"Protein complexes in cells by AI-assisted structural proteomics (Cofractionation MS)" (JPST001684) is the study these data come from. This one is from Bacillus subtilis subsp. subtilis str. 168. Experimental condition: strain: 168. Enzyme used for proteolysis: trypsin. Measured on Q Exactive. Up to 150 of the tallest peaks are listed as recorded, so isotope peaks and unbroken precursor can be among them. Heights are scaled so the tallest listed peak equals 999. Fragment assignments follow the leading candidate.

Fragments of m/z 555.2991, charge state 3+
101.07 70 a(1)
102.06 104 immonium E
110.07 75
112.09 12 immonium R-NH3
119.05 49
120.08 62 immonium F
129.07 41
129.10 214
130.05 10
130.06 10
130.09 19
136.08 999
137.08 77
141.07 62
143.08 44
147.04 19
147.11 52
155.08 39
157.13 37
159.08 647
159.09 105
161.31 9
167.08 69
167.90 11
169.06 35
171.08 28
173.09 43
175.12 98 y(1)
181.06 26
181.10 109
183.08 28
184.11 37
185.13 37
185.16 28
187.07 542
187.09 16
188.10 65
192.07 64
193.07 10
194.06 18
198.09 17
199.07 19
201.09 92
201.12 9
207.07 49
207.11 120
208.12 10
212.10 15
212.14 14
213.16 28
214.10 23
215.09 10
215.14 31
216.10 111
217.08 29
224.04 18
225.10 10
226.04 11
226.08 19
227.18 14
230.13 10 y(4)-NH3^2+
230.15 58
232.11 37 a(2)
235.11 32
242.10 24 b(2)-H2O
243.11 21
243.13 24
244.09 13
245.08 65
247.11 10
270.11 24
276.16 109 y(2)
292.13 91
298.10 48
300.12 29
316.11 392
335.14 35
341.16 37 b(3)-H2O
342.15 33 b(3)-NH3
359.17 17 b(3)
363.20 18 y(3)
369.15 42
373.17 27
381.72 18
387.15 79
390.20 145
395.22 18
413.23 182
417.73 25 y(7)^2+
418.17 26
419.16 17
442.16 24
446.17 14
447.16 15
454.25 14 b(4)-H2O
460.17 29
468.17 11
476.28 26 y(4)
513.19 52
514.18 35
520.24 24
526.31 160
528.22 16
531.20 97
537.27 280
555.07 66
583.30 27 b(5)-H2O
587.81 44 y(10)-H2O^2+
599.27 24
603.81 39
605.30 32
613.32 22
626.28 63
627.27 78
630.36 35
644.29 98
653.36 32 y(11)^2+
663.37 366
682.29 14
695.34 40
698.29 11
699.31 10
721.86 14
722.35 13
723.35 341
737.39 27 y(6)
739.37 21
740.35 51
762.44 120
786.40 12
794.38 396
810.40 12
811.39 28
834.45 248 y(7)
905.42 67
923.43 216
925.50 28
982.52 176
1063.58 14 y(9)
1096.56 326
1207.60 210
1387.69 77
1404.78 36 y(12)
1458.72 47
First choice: QMVLETKPNFLSTR
Match confidence: good
Modified residues: none | Molecular formula: C73H122N20O22S | Theoretical neutral mass: 1662.8763 Da | Share of listed intensity explained: 11% | From protein: Transcription termination factor Rho (rho, Q03222) | Position in protein: 146-159 | Taxon: Bacillus subtilis | Observed mass: 1662.875 Da